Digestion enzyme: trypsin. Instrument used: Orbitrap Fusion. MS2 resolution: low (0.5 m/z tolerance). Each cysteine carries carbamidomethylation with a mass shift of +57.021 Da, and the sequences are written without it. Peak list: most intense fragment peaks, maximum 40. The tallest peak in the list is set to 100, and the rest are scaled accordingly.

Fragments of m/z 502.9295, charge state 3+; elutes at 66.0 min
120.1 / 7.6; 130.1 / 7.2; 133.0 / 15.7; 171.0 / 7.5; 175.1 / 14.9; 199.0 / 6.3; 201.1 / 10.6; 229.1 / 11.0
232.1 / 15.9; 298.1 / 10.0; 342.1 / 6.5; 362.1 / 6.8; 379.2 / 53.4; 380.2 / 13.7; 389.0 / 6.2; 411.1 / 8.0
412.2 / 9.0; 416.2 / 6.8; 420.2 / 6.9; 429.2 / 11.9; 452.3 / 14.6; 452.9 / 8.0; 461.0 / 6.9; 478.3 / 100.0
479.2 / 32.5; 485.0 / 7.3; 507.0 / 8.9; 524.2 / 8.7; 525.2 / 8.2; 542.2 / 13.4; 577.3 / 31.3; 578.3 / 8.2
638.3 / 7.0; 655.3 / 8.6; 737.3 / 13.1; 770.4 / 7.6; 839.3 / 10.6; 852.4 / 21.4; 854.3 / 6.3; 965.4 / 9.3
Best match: LGGNSLLDCVVFGR [near certain, 99%]
Precursor mass error: +0.4 ppm
Share of listed intensity explained: 72%
Bond coverage: 11 of 13
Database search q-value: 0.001
Measured neutral mass: 1505.767 Da
Stretches of unproven order: L1-G2, G3-N4
Peak assignments:
120.1: immonium F
171.0: b2+
175.1: y1+
232.1: y2+
342.1: b4+
362.1: y3-NH3+
379.2: y3+
380.2: y3+ isotope
411.1: b5-H2O+
412.2: b5-NH3+
429.2: b5+
478.3: y4+
479.2: y4+ isotope
524.2: b6-H2O+
542.2: b6+
577.3: y5+
578.3: y5+ isotope
655.3: b7+
737.3: y6+
770.4: b8+
852.4: y7+
965.4: y8+